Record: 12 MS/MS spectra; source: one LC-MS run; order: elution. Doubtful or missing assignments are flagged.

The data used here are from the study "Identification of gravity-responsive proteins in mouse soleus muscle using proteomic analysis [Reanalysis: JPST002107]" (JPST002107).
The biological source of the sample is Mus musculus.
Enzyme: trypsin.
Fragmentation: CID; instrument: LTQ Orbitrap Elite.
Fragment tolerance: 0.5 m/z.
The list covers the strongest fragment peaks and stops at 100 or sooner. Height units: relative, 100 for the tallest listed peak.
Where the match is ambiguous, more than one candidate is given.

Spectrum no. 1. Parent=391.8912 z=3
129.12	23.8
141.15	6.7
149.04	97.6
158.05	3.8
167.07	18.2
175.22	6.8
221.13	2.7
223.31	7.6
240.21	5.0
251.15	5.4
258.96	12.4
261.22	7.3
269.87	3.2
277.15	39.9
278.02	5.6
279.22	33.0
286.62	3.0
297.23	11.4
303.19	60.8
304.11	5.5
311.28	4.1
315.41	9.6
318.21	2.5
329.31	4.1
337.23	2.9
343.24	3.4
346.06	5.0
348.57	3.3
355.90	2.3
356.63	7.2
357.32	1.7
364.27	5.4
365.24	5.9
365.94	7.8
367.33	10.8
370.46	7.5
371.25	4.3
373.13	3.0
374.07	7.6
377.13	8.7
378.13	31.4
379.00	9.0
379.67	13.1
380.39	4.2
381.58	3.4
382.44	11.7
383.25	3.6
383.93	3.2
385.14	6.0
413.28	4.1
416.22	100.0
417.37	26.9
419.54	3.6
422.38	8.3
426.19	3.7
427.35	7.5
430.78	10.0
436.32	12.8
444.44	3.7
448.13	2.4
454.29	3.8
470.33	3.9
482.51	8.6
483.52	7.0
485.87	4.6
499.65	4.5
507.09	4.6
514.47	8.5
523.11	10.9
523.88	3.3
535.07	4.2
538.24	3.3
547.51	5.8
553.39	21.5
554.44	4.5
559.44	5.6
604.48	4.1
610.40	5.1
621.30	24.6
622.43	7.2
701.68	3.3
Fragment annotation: y1+ 175.22, y3+ 303.19, y4+ 416.22, y5+ 553.39, y5++ 277.15, y9++ 523.11, b2++ 129.12, b5+ 621.30, b6++ 379.67, b7++ 436.32, y4+ iso1 417.37, y5+ iso1 554.44, b5+ iso1 622.43
Proposed peptide: KQLGH[Carbamidomethyl]HIGAR - 0.50; alternatively [Carbamidomethyl]-KQLGHHIGAR - 0.10; alternatively K[Carbamidomethyl]QLGHHIGAR - 0.05; alternatively other - 0.35

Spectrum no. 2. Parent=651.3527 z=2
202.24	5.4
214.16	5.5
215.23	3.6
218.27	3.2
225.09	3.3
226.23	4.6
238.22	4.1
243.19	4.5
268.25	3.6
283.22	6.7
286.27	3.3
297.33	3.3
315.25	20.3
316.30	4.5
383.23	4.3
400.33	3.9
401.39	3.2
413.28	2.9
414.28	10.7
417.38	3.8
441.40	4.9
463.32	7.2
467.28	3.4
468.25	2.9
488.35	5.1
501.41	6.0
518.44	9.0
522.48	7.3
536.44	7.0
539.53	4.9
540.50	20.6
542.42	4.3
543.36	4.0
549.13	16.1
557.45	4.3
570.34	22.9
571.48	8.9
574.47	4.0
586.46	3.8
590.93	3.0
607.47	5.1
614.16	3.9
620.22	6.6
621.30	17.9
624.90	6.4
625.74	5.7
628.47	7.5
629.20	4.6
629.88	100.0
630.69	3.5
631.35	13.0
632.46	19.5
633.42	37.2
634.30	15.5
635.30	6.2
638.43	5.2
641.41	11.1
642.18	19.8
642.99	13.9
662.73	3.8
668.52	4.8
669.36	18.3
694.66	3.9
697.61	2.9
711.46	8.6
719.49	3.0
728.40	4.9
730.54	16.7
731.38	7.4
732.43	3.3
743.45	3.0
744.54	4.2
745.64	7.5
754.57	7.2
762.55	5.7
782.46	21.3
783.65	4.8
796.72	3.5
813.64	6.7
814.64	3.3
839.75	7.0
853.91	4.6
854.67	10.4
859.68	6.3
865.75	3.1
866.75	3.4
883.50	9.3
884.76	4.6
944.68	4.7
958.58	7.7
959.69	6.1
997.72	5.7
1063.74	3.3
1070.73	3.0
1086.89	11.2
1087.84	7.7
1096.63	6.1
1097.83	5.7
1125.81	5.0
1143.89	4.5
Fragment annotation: y2+ 218.27, y3+ 315.25, y5+ 540.50, y6+ 711.46, b2+ 202.24, b4+ 463.32, precursor-H2O++ 642.18
Proposed peptide: SNNFQK[Carbamyl]PKPAK - 0.40; alternatively other - 0.60

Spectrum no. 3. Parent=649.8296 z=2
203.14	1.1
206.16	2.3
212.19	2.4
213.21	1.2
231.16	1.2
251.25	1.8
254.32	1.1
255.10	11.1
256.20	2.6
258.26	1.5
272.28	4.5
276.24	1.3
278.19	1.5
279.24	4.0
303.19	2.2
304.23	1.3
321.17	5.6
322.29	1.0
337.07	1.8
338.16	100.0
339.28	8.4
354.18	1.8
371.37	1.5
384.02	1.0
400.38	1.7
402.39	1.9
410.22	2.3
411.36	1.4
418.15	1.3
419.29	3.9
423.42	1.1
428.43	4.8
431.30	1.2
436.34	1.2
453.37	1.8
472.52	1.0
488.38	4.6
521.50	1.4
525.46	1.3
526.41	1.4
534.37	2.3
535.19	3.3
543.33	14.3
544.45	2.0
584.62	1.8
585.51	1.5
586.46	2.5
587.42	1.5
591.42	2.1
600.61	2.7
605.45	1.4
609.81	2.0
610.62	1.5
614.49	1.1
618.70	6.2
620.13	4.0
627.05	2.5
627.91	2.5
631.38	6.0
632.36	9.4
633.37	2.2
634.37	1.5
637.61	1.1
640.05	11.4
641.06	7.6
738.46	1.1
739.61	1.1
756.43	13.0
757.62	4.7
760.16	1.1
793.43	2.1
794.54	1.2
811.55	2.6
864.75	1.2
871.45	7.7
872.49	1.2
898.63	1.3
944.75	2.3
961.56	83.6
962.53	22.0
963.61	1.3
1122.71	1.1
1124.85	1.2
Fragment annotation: y2+ 338.16, y5+ 756.43, y6+ 871.45, b3+ 428.43, b4+ 543.33, b7+ 961.56, y2-NH3+ 321.17, y4-H2O+ 591.42, b3-H2O+ 410.22, b4+ iso1 544.45, y5+ iso1 757.62, y6+ iso1 872.49, b7+ iso1 962.53
Proposed peptide: [Carbamidomethyl]-KLEDFRDYR - 0.30; alternatively KLE[Carbamidomethyl]DFRDYR - 0.30; alternatively K[Carbamidomethyl]LEDFRDYR - 0.10; alternatively other - 0.30

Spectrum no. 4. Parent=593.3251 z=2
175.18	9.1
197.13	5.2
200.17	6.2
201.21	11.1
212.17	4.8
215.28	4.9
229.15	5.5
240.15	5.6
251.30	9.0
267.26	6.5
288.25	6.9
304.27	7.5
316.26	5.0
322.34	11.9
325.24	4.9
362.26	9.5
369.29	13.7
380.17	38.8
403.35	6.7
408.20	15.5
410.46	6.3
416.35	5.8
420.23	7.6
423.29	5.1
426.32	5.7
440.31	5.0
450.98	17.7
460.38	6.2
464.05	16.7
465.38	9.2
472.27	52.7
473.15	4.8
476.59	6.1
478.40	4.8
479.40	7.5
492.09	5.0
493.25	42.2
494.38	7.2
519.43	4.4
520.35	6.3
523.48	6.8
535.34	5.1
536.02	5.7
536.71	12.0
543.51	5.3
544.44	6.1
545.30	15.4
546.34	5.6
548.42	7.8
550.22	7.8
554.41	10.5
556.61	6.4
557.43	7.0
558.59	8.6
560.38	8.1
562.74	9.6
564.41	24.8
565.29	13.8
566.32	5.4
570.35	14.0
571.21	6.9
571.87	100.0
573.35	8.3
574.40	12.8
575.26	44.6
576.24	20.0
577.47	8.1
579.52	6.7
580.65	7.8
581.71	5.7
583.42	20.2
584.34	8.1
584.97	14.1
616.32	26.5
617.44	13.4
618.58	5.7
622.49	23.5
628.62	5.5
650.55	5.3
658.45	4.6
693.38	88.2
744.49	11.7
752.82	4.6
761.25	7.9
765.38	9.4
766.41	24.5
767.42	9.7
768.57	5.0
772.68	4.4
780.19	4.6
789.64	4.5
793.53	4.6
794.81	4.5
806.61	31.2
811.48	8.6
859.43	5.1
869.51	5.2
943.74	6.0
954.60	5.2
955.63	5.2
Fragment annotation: y1+ 175.18, y2+ 322.34, y4+ 622.49, y5+ 693.38, y6+ 806.61, y7++ 472.27, y8++ 536.71, b3+ 380.17, b5+ 564.41, b3-H2O+ 362.26, a2+ 215.28, y3+ or b4+ 493.25
Proposed peptide: LEHLAEK[Carbamyl]FR - 0.85; alternatively other - 0.15

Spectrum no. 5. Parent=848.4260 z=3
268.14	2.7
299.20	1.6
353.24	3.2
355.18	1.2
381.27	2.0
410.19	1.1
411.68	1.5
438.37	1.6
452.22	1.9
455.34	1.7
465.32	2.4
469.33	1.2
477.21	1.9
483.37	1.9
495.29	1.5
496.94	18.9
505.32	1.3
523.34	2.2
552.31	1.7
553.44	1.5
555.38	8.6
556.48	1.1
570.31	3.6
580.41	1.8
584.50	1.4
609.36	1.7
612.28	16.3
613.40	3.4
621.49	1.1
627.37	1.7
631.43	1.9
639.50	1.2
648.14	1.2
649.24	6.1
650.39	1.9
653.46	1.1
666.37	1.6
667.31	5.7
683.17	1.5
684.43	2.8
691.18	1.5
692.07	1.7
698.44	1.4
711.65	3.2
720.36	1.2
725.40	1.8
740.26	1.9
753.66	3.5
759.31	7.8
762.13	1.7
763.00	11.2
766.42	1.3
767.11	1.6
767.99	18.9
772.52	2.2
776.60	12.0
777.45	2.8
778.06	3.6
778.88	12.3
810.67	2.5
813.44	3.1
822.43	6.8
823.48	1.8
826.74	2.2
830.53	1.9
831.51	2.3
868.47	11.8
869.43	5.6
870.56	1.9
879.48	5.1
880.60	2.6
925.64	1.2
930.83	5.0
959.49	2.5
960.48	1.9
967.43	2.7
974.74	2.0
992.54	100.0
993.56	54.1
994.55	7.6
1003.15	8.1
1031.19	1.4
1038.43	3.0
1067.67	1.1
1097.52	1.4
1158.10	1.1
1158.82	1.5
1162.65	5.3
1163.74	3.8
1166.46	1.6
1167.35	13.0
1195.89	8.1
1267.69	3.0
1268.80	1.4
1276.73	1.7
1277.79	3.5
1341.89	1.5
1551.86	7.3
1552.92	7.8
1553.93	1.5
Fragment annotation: no ion series assigned
Proposed peptide: no reliable match

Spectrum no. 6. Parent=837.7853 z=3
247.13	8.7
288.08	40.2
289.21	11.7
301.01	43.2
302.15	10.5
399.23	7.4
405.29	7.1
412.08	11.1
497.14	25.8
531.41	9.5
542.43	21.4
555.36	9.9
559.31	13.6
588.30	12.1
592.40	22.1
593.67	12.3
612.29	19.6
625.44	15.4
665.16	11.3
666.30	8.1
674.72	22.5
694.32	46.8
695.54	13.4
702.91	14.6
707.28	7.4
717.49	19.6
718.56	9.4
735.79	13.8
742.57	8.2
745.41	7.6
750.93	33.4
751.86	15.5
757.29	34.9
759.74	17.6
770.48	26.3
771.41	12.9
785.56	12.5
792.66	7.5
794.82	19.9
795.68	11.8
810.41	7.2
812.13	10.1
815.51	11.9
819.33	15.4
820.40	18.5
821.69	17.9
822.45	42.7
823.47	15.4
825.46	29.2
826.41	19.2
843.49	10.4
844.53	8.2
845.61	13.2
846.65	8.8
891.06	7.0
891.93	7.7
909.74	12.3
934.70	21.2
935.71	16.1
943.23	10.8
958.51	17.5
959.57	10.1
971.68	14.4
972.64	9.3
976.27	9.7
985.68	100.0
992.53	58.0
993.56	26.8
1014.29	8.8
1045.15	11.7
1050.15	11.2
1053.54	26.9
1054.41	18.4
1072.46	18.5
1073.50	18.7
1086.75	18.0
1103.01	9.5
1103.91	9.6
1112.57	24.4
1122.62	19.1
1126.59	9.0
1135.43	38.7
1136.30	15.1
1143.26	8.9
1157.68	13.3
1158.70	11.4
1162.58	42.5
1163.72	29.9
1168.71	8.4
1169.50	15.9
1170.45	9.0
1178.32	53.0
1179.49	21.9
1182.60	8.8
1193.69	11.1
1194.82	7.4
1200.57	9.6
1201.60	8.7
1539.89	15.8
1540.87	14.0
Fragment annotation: y2+ 288.08, y4+ 531.41, y5+ 694.32, y6+ 822.45, y8+ 1072.46, y9+ 1200.57, y12+ 1539.89, y12++ 770.48, y14++ 891.06, y15++ 934.70, y17++ 1053.54, y18++ 1135.43, y18+++ 757.29, b3+ 405.29, b4+ 542.43, b7+ 843.49, b8+ 971.68, b19++ 1168.71, y3-H2O+ 399.23, b5-H2O+ 625.44, b7-H2O+ or y13-H2O++ 825.46, y9-H2O+ or y19-H2O++ 1182.60, y6+ iso1 823.47, b8+ iso1 972.64, y9+ iso1 1201.60, y12+ iso1 1540.87
Proposed peptide: KIYHTSIKPLEQSYKYNELR isolated at M+1 - 0.90

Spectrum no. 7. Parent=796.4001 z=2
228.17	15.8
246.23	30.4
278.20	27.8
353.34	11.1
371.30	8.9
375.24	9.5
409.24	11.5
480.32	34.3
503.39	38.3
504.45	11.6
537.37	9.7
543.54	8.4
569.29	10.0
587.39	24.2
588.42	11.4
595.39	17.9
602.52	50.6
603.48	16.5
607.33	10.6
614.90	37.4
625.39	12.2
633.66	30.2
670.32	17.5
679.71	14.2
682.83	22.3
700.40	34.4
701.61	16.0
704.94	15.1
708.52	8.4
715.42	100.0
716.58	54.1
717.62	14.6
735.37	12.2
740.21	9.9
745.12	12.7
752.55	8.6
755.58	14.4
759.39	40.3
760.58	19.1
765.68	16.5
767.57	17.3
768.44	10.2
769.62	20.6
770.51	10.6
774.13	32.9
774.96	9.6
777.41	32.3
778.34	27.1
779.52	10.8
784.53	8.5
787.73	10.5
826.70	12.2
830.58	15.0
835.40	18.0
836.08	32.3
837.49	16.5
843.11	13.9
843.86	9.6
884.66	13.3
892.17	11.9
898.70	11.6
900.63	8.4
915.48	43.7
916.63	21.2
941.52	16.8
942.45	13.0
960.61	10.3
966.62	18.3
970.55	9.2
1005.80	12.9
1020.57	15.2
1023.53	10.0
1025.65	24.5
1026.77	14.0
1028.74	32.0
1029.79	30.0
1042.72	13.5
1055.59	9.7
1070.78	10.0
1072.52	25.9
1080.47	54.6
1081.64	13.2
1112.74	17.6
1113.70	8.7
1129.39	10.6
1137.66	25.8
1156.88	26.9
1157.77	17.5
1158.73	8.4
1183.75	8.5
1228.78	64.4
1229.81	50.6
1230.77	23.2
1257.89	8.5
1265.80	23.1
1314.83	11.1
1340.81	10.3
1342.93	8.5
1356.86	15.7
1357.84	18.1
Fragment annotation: y2+ 278.20, y3+ 409.24, y4+ 480.32, y5+ 595.39, y6+ 708.52, y7+ 837.49, y8+ 966.62, y9+ 1080.47, y10+ 1265.80, y10++ 633.66, b2+ 228.17, b6+ 755.58, b7+ 884.66, b9+ 1112.74, b10+ 1183.75, b11+ 1314.83, precursor-H2O++ 787.73, y9+ iso1 1081.64, b9+ iso1 1113.70
Proposed peptide: LNVK[Carbamidomethyl]NEELDAMMK - 0.20; alternatively LNVKNE[Carbamidomethyl]ELDAMMK - 0.20; alternatively other - 0.60

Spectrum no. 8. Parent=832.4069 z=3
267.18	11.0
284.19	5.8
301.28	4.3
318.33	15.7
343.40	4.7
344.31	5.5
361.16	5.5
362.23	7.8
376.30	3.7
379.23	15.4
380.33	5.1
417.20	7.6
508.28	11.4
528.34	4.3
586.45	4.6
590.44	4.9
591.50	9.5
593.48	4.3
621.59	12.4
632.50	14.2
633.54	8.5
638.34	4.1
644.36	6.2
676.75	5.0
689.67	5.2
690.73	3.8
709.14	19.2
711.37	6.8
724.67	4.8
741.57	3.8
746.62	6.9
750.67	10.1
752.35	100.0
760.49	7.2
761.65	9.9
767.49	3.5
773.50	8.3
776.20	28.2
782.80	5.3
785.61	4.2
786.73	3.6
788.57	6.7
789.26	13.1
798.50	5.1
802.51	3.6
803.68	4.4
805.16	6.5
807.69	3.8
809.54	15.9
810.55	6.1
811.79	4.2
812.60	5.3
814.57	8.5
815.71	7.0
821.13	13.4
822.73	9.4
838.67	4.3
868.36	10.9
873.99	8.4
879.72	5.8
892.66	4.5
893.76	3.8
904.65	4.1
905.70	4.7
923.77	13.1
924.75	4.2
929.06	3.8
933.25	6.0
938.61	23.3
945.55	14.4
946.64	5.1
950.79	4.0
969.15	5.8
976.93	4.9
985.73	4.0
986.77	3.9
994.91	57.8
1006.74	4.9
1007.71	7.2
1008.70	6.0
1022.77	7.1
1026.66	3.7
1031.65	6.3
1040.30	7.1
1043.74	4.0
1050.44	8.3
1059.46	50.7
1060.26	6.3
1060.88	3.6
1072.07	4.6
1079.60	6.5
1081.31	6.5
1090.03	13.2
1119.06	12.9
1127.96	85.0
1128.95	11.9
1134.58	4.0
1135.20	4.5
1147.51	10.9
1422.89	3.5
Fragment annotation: no ion series assigned
Proposed peptide: no peptide assigned

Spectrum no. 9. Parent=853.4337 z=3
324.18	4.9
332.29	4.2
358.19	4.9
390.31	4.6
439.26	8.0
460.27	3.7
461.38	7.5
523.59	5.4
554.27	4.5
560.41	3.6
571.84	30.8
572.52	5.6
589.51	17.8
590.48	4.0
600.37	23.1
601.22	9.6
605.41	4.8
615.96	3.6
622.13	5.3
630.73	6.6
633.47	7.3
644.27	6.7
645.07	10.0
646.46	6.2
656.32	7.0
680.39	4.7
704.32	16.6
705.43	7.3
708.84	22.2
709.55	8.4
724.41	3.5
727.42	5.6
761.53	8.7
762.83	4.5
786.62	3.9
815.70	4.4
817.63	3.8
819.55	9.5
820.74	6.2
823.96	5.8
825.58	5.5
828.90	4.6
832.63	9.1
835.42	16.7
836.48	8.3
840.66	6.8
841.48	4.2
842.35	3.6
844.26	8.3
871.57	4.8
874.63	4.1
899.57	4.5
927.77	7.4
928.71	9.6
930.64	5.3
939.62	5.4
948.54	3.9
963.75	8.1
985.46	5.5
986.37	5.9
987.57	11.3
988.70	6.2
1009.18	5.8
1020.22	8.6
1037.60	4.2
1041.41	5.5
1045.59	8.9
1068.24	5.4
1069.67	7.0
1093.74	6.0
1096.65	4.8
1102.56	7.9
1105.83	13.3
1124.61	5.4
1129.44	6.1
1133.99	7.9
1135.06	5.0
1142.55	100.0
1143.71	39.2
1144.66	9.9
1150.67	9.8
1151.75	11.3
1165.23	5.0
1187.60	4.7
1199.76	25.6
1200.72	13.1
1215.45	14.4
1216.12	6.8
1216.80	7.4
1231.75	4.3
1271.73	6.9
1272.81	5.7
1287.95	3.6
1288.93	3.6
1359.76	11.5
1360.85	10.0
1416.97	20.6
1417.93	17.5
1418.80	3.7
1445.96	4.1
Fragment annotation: no ion series assigned
Proposed peptide: unidentified

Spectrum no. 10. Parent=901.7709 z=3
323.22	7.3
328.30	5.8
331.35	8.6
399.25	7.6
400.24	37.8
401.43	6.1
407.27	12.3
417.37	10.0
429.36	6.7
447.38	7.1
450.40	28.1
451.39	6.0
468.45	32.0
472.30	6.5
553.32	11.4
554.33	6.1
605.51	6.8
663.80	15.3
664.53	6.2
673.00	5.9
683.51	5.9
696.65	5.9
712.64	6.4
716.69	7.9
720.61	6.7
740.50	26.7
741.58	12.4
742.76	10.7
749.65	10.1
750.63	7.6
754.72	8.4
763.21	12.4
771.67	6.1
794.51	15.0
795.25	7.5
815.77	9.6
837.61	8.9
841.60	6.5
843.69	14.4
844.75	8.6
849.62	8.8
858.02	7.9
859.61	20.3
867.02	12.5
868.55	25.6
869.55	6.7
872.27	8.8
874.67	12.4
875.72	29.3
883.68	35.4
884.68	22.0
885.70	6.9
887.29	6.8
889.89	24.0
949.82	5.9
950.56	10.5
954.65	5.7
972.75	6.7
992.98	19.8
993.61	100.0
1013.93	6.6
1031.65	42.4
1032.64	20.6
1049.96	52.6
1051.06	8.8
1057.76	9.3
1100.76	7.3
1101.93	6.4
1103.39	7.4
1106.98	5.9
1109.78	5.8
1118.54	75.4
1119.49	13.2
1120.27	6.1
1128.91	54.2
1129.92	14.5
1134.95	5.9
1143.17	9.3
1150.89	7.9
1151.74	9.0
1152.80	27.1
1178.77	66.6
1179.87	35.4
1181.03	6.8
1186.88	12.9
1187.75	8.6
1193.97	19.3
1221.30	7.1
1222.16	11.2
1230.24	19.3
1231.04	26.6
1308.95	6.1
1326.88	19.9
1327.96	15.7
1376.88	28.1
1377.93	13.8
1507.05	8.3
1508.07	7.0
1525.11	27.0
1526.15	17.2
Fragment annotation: y3+ 331.35, y4+ 468.45, y6+ 696.65, y7+ 843.69, y8+ 972.75, y9+ 1100.76, y11+ 1326.88, y13++ 763.21, y19++ 1152.80, b4+ 400.24, b7+ 740.50, b19++ 1118.54, b21++ 1231.04, y4-H2O+ 450.40, y8-H2O+ 954.65, b19-H2O++ 1109.78, a5+ 429.36, a10+ 1151.74, b4+ iso1 401.43, b7+ iso1 741.58, y7+ iso1 844.75, y9+ iso1 1101.93, y11+ iso1 1327.96
Proposed peptide: ARGDGPWYQ[Deamidated]FPTPEKEFIDHSPK - 0.45; alternatively ARGDGPWYQFPTPEKEFIDHSPK isolated at M+1 - 0.40; alternatively other - 0.15

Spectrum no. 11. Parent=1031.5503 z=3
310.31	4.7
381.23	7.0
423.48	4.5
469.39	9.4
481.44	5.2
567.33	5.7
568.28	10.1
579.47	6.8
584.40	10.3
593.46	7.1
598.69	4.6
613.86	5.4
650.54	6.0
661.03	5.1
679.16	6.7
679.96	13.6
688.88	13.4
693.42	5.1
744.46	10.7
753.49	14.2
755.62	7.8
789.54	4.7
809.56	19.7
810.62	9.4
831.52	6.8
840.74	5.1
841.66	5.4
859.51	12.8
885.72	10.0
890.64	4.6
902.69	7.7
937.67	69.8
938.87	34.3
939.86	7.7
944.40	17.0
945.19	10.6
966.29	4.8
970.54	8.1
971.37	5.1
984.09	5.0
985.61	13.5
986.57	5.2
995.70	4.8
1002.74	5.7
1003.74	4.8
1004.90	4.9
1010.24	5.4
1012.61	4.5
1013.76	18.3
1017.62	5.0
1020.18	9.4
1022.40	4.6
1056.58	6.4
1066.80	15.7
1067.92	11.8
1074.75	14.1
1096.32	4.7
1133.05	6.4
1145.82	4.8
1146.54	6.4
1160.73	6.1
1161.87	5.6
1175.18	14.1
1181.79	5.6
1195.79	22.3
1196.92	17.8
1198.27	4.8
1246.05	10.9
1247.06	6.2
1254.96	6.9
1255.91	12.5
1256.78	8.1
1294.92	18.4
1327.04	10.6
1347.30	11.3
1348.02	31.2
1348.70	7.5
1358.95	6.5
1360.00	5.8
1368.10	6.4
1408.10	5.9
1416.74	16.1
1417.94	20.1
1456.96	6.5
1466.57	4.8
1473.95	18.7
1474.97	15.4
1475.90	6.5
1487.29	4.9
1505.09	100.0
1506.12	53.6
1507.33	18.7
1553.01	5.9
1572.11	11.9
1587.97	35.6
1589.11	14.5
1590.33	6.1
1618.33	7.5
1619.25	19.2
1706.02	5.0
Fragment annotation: y7+ 840.74, y8+ 937.67, y8++ 469.39, y9+ 1066.80, y10+ 1195.79, y10++ 598.69, y11+ 1294.92, y13+ 1505.09, y14++ 809.56, y15++ 859.51, y17++ 966.29, y23++ 1254.96, y25++ 1347.30, y26+++ 944.40, b5+ 584.40, b6+ 744.46, b7+ 831.52, b8+ 902.69, b10+ 1074.75, b15+ 1587.97, b19++ 1013.76, b26++ 1416.74, y23-H2O++ 1246.05, b9-H2O+ 985.61, b10-H2O+ 1056.58, y9+ iso1 1067.92, y10+ iso1 1196.92, y13+ iso1 1506.12, b15+ iso1 1589.11
Proposed peptide: NFHGQC[Carbamidomethyl]SATASLTVLPLVEEPPREVVLK isolated at M+1 - 0.75; alternatively other - 0.25

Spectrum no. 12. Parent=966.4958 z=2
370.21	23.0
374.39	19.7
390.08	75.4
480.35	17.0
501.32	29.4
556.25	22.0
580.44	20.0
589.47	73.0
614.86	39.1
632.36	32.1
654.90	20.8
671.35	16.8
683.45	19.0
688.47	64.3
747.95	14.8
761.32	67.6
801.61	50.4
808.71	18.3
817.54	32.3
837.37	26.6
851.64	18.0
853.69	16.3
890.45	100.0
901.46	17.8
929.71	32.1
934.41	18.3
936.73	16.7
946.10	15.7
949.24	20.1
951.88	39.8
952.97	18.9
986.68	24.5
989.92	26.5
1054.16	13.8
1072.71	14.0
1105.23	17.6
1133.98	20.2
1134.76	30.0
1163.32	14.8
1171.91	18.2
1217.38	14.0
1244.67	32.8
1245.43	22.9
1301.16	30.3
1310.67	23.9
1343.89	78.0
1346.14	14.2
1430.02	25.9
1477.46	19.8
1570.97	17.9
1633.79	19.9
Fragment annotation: y3+ 374.39, y5+ 589.47, y6+ 688.47, y7+ 801.61, y8+ 929.71, y10+ 1171.91, y12+ 1430.02, b3+ 390.08, b5+ 632.36, b6+ 761.32, b7+ 890.45, b10+ 1244.67, b11+ 1343.89
Proposed peptide: [Carbamidomethyl]-C[Carbamidomethyl]GDLEEELKIVTNNLK - 0.70; alternatively other - 0.30